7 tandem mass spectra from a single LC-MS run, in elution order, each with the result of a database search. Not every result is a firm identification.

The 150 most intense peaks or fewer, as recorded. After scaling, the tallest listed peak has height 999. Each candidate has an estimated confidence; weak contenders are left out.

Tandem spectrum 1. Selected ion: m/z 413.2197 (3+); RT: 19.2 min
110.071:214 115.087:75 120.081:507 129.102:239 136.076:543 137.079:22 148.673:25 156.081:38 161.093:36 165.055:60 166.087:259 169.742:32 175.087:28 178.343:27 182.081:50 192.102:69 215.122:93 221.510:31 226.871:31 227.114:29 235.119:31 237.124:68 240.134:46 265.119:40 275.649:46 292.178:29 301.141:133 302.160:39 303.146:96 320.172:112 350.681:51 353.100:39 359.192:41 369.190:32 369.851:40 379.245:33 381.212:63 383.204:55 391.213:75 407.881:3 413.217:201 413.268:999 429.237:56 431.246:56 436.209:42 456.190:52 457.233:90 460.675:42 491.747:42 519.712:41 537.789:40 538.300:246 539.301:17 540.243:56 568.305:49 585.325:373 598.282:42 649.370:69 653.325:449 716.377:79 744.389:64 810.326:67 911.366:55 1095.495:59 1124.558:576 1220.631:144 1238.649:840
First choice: YRHKDSRYL
Reliability: 95%
Could also be: none found
Theoretical neutral mass: 1236.6364 Da; Precursor neutral mass: 1236.637 Da
Annotated peaks: 136.08 immonium Y | 653.33 y5 | 585.33 b4 | 538.30 y4 | 110.07 immonium H | 413.22 prec 3+ | 320.17 b2 | 303.15 b2-NH3 | 457.23 b3 | 391.21 y6 2+ | 429.24 a3 | 350.68 b5 2+ | 568.31 b4-NH3 | 537.79 y8 2+ | 302.16 b2-H2O | 292.18 a2 | 137.08 immonium Y M+1 | 539.30 y4 M+1

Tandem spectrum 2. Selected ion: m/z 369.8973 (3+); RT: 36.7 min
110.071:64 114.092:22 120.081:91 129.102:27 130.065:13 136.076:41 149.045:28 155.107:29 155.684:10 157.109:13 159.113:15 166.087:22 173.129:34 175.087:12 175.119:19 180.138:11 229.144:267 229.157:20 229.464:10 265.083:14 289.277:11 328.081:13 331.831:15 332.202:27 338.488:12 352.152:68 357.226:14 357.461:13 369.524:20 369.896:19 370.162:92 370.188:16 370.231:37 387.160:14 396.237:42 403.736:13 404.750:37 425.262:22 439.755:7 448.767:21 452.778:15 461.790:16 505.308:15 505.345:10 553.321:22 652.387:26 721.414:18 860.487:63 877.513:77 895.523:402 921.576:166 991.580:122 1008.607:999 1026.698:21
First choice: VSLRVQHRL
Reliability: 98%
Could also be: none found
Theoretical neutral mass: 1106.6673 Da; Precursor neutral mass: 1106.670 Da
Annotated peaks: 1008.61 y8 | 921.58 y7 | 991.58 y8-NH3 | 110.07 immonium H | 396.24 y6-NH3 2+ | 404.75 y6 2+ | 652.39 y5 | 425.26 y3 | 553.32 y4 | 114.09 y1-H2O | 369.90 prec 3+ | 452.78 y7-NH3 2+ | 159.11 a2 | 357.23 int. SLR

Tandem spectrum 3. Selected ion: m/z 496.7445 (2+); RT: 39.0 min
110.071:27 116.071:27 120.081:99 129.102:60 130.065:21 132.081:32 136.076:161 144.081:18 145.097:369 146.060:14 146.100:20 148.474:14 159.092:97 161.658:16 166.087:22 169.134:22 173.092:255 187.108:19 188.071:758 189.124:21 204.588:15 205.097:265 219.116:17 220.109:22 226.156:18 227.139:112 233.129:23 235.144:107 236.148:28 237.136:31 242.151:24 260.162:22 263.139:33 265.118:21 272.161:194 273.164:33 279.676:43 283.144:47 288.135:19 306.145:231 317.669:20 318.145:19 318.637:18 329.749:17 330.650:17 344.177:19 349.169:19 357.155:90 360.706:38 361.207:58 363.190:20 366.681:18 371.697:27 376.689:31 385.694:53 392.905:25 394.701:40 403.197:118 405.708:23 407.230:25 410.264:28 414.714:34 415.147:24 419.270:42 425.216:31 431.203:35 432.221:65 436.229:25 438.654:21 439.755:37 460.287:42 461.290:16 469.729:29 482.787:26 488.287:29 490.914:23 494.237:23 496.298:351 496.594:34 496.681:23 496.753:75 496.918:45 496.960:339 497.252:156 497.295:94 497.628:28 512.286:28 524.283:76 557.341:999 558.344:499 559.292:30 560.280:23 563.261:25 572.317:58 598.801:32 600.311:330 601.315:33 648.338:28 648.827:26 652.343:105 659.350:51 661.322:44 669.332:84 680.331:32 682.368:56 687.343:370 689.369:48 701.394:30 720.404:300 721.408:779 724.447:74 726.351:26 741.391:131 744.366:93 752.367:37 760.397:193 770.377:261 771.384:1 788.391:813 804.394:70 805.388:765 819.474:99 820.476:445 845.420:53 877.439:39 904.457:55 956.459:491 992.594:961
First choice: STRSPASTW
Reliability: 85%
Could also be: anything else, probability 15%
Theoretical neutral mass: 991.4723 Da; Precursor neutral mass: 991.474 Da
Annotated peaks: 788.39 b8 | 687.34 b7 | 600.31 b6 | 205.10 y1 | 770.38 b8-H2O | 306.15 y2 | 760.40 a8 | 159.09 immonium W | 669.33 b7-H2O | 804.39 y7 | 432.22 b4 | 572.32 a6 | 385.69 b8-H2O 2+ | 659.35 a7 | 394.70 b8 2+ | 601.32 b6 M+1 | 344.18 b7 2+ | 288.14 y2-H2O | 771.38 b8-H2O M+1

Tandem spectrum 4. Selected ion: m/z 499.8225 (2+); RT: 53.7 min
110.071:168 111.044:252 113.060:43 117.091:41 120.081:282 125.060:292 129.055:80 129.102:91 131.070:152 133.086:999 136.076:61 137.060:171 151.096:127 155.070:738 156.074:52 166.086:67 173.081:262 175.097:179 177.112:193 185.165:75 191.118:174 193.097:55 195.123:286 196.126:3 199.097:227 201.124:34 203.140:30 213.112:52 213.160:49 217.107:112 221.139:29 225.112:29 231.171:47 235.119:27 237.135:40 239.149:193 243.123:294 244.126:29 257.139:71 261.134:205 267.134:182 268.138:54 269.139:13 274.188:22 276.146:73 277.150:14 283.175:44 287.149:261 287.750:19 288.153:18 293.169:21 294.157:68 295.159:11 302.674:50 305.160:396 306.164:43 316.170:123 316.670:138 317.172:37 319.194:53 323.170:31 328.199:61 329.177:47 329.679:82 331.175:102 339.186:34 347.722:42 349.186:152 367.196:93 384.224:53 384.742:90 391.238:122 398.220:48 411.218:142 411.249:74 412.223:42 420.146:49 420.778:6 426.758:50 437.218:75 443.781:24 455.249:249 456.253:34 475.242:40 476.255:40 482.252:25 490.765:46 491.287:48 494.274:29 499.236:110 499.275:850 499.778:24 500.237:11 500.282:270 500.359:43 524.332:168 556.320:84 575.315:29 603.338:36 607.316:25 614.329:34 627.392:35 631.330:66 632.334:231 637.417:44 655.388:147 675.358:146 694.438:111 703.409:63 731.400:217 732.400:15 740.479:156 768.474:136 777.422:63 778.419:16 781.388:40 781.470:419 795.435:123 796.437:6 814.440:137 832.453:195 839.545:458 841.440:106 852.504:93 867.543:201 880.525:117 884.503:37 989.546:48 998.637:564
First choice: SRSPKVLVL
Reliability: 45%
Could also be: IRQTGVIVL, probability 10%; anything else, probability 45%
Precursor neutral mass: 997.630 Da
Annotated peaks, assuming the first: 998.64 prec | 839.55 a8 | 867.54 b8 | 740.48 a7 | 655.39 b6 | 768.47 b7 | 331.18 b3 | 384.74 b7 2+ | 556.32 b5 | 328.20 b6 2+ | 319.19 b6-H2O 2+ | 213.16 y2-H2O | 231.17 y2 | 627.39 a6
Further peaks fit a co-eluting peptide: FASGLIHRV, 2+, precursor 500.29. Ions: 274.19 y2 | 411.25 y3 | 476.26 b5 | 524.33 y4 | 637.42 y5 | 694.44 y6 | 781.47 y7 | 852.50 y8

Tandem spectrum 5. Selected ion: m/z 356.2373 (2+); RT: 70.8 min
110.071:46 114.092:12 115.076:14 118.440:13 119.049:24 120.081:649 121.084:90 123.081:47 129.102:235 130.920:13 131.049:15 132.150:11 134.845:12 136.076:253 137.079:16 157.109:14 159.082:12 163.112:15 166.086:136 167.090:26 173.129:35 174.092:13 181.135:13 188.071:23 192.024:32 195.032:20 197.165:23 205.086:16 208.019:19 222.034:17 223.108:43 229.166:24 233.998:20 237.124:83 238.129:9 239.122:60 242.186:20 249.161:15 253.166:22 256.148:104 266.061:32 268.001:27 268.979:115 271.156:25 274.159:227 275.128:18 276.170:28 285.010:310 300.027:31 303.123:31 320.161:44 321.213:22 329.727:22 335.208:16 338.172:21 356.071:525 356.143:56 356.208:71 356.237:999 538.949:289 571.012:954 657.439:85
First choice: no peptide assigned
Precursor neutral mass: 710.460 Da

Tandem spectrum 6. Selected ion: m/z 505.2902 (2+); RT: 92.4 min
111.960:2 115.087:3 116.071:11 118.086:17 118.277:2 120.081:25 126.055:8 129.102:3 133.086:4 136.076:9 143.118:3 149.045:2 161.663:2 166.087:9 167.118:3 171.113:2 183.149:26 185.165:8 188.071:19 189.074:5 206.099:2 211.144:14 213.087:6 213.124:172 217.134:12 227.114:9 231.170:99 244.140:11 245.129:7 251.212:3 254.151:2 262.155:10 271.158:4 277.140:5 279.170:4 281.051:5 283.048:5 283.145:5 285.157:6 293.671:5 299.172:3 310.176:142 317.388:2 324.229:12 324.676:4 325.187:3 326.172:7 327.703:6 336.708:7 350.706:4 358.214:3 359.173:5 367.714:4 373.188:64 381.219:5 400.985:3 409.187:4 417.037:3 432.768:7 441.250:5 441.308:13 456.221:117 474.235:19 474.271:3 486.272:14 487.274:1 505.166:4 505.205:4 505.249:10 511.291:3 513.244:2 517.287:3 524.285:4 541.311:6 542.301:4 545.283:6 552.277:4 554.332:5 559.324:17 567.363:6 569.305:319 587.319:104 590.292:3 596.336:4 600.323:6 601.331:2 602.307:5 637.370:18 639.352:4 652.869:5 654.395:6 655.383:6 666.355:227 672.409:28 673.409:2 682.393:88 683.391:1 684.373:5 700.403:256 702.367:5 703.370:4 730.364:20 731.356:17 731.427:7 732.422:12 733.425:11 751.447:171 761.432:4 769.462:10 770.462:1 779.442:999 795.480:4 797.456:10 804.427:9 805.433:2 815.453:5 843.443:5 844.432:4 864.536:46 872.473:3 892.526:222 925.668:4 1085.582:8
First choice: LPFQTLPPP
Reliability: 95%
Could also be: none found
Theoretical neutral mass: 1008.5644 Da; Precursor neutral mass: 1008.566 Da
Annotated peaks: 779.44 b7-H2O | 569.31 b5-H2O | 700.40 b6 | 213.12 y2 | 310.18 y3 | 587.32 b5 | 682.39 b6-H2O | 373.19 int. PFQ | 672.41 a6 | 183.15 a2 | 120.08 immonium F | 474.24 int. PFQT | 559.32 a5 | 211.14 b2 | 486.27 b4 | 217.13 int. PF-CO | 116.07 y1 | 797.46 b7 | 769.46 a7 | 245.13 int. PF | 684.37 int. PFQTLP | 358.21 b3 | 673.41 a6 M+1 | 487.27 b4 M+1 | 683.39 b6-H2O M+1 | 770.46 a7 M+1
Further peaks fit a co-eluting peptide: SRPDLPLLV, 2+, precursor 505.31. Ions: 118.09 y1 | 231.17 y2 | 244.14 b2 | 441.31 y4 | 456.22 b4 | 666.36 b6 | 892.53 b8

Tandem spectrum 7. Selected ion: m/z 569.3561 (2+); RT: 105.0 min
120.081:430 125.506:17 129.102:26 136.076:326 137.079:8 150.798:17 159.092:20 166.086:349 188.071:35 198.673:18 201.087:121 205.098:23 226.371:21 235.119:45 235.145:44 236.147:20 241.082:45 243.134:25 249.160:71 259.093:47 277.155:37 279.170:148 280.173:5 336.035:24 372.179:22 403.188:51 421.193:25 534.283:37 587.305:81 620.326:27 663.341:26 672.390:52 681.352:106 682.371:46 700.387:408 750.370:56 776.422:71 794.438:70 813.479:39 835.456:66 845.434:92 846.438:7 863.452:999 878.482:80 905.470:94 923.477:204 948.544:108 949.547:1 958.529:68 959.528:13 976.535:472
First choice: no reliable match
Precursor neutral mass: 1136.698 Da

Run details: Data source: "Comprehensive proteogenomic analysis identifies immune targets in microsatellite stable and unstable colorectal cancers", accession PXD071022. Organism of origin: Homo sapiens. Recorded for this sample: material: primary tumor tissue (colon); clinical group: colorectal adenocarcinoma; extract: HLA class I peptides (W6/32 immunoprecipitation). No digest: the peptides were measured without adding a protease. The mass spectrometer used for acquisition was Orbitrap Ascend.